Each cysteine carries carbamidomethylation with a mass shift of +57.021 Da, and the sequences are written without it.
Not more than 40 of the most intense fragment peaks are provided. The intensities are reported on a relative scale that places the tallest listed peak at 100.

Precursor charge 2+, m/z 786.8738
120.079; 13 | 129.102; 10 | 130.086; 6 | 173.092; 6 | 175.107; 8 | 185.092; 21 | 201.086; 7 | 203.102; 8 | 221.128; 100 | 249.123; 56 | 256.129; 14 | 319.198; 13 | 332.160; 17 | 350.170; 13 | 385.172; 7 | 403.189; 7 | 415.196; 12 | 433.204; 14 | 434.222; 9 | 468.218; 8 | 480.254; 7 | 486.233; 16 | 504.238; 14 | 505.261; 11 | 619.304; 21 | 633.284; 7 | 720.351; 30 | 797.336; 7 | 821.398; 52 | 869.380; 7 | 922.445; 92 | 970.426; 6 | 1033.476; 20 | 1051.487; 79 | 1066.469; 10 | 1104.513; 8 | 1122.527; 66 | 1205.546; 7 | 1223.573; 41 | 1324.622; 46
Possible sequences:
1. TFTTAETTTNAN(+0.98)TAK (0.99)
Cleavages seen: 11 of 14; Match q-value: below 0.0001; From protein: Glucose-6-phosphate isomerase (SMACR_00816, A0A8S9A3C7); Location: 224-238; Protein's organism: Sordaria macrospora; Observed mass: 1571.733 Da; Residues whose order the peaks leave open: T1-F2, T13-K15
Fragment annotation:
120.079; 13 "immonium F" | 129.102; 10 "y1-H2O" | 130.086; 6 "y1-NH3" | 173.092; 6 "TA internal" | 175.107; 8 "TT-CO internal" | 185.092; 21 "TT-H2O internal" | 201.086; 7 "AE internal" | 203.102; 8 "TT internal" | 221.128; 100 "a2" | 249.123; 56 "b2" | 256.129; 14 "n/a" | 319.198; 13 "y3" | 332.160; 17 "b3-H2O" | 350.170; 13 "b3" | 385.172; 7 "n/a" | 403.189; 7 "n/a" | 415.196; 12 "n/a" | 433.204; 14 "b4-H2O" | 434.222; 9 "y4" | 468.218; 8 "n/a" | 480.254; 7 "n/a" | 486.233; 16 "n/a" | 504.238; 14 "n/a" | 505.261; 11 "y5" | 619.304; 21 "y6" | 633.284; 7 "b6-H2O" | 720.351; 30 "y7" | 797.336; 7 "n/a" | 821.398; 52 "y8" | 869.380; 7 "n/a" | 922.445; 92 "y9" | 970.426; 6 "n/a" | 1033.476; 20 "y10-H2O" | 1051.487; 79 "y10" | 1066.469; 10 "n/a" | 1104.513; 8 "y11-H2O" | 1122.527; 66 "y11" | 1205.546; 7 "n/a" | 1223.573; 41 "y12" | 1324.622; 46 "y13"

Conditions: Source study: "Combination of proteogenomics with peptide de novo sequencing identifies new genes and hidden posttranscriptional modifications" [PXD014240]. The biological material was derived from Sordaria macrospora. Sample details: strain: R19027 (wild type); genotype: wild type; genome: PRJNA391581; material: mycelium; time: 7 days; medium: BMM liquid medium; method: trypsin digestion, pH 8. Peptides were generated by digestion with trypsin.